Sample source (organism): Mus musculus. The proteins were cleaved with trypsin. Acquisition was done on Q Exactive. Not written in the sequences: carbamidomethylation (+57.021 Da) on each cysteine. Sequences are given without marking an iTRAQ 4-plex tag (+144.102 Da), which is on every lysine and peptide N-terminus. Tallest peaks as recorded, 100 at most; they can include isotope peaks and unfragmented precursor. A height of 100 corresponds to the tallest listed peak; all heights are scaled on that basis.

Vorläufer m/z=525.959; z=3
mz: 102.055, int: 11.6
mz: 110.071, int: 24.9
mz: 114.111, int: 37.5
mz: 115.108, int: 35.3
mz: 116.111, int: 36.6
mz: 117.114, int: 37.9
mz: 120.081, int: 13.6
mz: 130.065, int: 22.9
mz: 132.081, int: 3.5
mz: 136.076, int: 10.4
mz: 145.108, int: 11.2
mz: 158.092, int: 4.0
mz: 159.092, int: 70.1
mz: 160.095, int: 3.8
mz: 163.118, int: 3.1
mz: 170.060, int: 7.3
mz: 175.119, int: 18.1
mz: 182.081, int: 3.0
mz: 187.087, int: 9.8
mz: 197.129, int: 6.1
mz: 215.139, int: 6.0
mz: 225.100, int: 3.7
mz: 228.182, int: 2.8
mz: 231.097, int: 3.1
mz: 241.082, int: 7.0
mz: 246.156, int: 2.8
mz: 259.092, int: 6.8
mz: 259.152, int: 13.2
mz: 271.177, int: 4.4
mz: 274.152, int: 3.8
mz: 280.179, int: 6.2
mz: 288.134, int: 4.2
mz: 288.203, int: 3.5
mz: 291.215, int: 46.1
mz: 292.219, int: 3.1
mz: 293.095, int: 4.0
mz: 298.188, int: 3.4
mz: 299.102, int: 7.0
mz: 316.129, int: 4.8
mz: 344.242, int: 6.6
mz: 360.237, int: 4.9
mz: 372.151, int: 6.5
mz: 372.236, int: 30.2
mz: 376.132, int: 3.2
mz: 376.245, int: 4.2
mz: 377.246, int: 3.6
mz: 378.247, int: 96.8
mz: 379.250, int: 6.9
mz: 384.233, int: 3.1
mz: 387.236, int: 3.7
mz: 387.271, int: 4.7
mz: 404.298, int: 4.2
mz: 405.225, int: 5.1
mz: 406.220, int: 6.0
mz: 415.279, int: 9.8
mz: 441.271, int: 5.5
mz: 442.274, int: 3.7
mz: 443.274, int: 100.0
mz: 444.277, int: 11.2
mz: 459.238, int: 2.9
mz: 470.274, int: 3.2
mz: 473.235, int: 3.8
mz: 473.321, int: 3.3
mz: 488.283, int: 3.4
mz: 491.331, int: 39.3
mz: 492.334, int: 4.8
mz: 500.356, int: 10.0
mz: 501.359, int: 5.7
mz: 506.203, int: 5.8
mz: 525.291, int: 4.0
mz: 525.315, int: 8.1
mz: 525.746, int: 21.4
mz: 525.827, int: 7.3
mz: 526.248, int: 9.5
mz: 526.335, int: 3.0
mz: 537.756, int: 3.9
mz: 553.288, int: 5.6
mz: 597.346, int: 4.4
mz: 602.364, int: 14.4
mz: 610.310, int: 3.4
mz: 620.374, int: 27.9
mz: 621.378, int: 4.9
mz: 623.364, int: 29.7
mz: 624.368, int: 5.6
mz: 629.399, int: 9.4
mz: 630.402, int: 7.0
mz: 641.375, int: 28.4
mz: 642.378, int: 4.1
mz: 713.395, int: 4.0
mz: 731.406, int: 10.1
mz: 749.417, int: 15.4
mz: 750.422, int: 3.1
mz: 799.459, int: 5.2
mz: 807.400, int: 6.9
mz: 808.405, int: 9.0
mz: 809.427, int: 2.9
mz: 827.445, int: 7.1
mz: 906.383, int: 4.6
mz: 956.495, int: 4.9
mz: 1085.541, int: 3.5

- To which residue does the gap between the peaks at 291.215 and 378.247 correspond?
  Here the gap is 87.032, a match for serine (S) with its residue mass of 87.032.

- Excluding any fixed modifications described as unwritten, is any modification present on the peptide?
  The answer is no.

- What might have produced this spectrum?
  NLAPTWEELSK
Posterior probability: 99%

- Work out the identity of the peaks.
  291.215	y1
378.247	y2
491.331	y3
620.374	y4
749.417	y5
259.152	b1
372.236	b2
443.274	b3
641.375	b5
956.495	b7
1085.541	b8
360.237	y2-H2O
473.321	y3-H2O
602.364	y4-H2O
731.406	y5-H2O
623.364	b5-H2O
344.242	a2
415.279	a3
231.097	internal-EE-CO
241.082	internal-EE-H2O
259.092	internal-EE
288.134	internal-TW
316.129	internal-WE
102.055	Imm-E
159.092	Imm-W
145.108	tag ion
114.111	reporter ion
115.108	reporter ion
116.111	reporter ion
117.114	reporter ion
160.095	Imm-W 13C
292.219	y1 13C
379.250	y2 13C
444.277	b3 13C
492.334	y3 13C
621.378	y4 13C
624.368	b5-H2O 13C
642.378	b5 13C
750.422	y5 13C